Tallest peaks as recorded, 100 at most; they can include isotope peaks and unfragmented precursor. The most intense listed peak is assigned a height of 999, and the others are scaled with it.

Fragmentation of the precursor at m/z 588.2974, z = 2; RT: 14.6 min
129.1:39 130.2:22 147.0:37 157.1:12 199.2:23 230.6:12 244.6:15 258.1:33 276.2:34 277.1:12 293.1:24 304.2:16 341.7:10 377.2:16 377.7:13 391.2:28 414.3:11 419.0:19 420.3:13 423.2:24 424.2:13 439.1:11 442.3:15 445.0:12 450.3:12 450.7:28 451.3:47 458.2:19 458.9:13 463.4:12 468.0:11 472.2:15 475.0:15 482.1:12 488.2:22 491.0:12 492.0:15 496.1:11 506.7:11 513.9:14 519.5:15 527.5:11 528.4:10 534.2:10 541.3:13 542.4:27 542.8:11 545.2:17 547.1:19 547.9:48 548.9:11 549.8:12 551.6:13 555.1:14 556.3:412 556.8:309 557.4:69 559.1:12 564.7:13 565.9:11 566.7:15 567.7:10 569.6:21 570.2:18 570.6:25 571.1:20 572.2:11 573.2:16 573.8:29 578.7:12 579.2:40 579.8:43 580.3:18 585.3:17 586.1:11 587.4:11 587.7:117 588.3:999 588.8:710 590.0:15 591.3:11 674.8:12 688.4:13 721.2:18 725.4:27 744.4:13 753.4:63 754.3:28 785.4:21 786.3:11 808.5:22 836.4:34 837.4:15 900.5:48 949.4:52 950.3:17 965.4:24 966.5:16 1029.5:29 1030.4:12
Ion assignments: 147.0 -> y1 +K | 423.2 -> y3 +M[Oxidation]E | 591.3 -> y5 +PA | 785.4 -> y7 +PP | 304.2 -> b2 +RF | 391.2 -> b3 +S | 488.2 -> b4 +P | 585.3 -> b5 +P | 753.4 -> b7 +PA | 900.5 -> b8 +M[Oxidation] | 1029.5 -> b9 +E | 258.1 -> y2-H2O | 579.2 -> precursor-H2O^2 | 754.3 -> b7 iso1 | 786.3 -> y7 iso1 | 1030.4 -> b9 iso1
ID: RFSPPPAM[Oxidation]EK
Match confidence: very strong, 99%
Modified residues: oxidation on M8 | Calculated monoisotopic mass: 1174.5805 Da | Error: -0.2 ppm | Cleavages seen: 7 of 9 | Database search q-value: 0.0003 | Organism: Homo sapiens | Measured neutral mass: 1174.580 Da | Stretches of unproven order: R1-F2, P6-A7

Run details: Sample origin: Homo sapiens. The digestion used trypsin. Note that the data were acquired on Orbitrap Eclipse with HCD fragmentation. Expect fragment mass errors of up to 0.5 m/z.